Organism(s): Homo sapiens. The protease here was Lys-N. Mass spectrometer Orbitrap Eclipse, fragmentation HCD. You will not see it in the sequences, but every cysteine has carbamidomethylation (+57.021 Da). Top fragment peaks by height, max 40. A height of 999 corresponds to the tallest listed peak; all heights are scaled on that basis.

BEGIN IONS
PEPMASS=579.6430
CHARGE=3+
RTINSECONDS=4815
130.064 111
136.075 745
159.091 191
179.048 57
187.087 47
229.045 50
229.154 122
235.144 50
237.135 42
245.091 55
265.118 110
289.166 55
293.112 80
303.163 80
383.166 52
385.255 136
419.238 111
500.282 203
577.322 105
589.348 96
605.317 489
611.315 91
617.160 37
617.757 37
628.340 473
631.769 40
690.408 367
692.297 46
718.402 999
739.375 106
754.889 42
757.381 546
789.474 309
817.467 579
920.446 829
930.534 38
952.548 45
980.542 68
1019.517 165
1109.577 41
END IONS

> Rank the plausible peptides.
RYVWLVYEQDRPL (near certain)

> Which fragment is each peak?
imm(Y) 136.075
imm(W) 159.091
y2 229.154
int. YE-CO 265.118
int. YE 293.112
b4 2+ 303.163
y3 385.255
b3 419.238
y4 500.282
a4 577.322
b4 605.317
y5-NH3 611.315
y5 628.340
a5 690.408
b5 718.402
y6-H2O 739.375
b11 2+ 754.889
y6 757.381
a6 789.474
b6 817.467
y7 920.446
b7 980.542
y8 1019.517
b8 1109.577